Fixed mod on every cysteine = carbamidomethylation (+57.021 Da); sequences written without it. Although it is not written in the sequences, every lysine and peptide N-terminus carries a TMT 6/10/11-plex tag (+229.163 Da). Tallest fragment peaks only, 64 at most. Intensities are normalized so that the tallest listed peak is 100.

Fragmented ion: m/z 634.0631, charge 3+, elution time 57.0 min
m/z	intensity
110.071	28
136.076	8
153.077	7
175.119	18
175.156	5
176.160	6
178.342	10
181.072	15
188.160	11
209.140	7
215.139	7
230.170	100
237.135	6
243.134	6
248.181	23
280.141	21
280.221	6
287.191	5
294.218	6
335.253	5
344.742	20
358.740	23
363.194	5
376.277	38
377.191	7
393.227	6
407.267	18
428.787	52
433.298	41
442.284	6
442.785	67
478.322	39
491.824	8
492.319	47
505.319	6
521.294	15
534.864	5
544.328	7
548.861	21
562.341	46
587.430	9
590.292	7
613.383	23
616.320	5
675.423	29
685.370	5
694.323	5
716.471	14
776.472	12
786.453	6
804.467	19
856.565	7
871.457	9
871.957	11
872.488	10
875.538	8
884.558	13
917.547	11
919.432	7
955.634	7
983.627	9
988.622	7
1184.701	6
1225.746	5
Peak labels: 376.277 y1 +K, 433.298 y2 +G, 562.341 y3 +E, 675.423 y4 +L, 804.467 y5 +E, 917.547 y6 +L, 544.328 y8(2+) +AV, 1184.701 y9 +P, 587.430 b1 +K, 294.218 b1(2+), 716.471 b2 +E, 358.740 b2(2+), 407.267 b3(2+) +P, 884.558 b4 +A, 442.785 b4(2+), 983.627 b5 +V, 492.319 b5(2+), 548.861 b6(2+) +L, 1225.746 b7 +E, 613.383 b7(2+), 786.453 y5-H2O, 856.565 a4, 955.634 a5, 215.139 internal-LE-CO, 243.134 internal-LE, 230.170 tag ion
Sequence: KEPAVLELEGK (99%)
Modifications: only the fixed ones
Chemical formula: C78[13C]12H153N16[15N]3O24
Matched intensity: 57%
Bond coverage: 10 of 10
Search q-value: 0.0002
Protein match: Adenylyl cyclase-associated protein 1 (CAP1, Q01518)
Residues: 317-327
Organism: Homo sapiens

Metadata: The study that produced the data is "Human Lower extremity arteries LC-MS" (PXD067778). This one is from Homo sapiens. Experimental condition: material: lower extremity artery. Enzyme: trypsin. Fragmentation by HCD; spectra measured on TripleTOF 5600.